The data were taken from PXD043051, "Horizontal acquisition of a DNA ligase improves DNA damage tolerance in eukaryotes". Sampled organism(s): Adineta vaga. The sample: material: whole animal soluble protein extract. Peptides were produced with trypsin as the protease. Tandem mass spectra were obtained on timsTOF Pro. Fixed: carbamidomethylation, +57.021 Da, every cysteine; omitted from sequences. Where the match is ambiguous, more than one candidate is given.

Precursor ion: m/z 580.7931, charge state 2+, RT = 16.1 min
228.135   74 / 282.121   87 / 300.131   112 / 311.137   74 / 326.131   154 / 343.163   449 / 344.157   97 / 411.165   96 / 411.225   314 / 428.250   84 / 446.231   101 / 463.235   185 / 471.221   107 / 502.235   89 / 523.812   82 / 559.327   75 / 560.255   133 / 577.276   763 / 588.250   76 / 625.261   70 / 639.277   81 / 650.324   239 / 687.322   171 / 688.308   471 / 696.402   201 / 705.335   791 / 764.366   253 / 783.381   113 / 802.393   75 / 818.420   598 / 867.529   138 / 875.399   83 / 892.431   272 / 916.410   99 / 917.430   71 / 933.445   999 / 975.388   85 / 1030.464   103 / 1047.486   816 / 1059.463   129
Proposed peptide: INDLQNGQMK [0.99]
PTMs: none
Calculated mass: 1159.5656 Da
Explained intensity: 65%
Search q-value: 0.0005
Precursor neutral mass: 1159.572 Da
Stretches of unproven order: G7-K10
Marked peaks:
228.135   74 = b2 / 282.121   87 = none / 300.131   112 = internal QNG / 311.137   74 = none / 326.131   154 = b3-NH3 / 343.163   449 = b3 / 344.157   97 = none / 411.165   96 = none / 411.225   314 = none / 428.250   84 = none / 446.231   101 = none / 463.235   185 = y4 / 471.221   107 = internal NDLQ / 502.235   89 = none / 523.812   82 = none / 559.327   75 = none / 560.255   133 = y5-NH3 / 577.276   763 = y5 / 588.250   76 = none / 625.261   70 = none / 639.277   81 = none / 650.324   239 = none / 687.322   171 = none / 688.308   471 = y6-NH3 / 696.402   201 = none / 705.335   791 = y6 / 764.366   253 = none / 783.381   113 = none / 802.393   75 = none / 818.420   598 = y7 / 867.529   138 = none / 875.399   83 = none / 892.431   272 = none / 916.410   99 = y8-NH3 / 917.430   71 = none / 933.445   999 = y8 / 975.388   85 = none / 1030.464   103 = y9-NH3 / 1047.486   816 = y9 / 1059.463   129 = none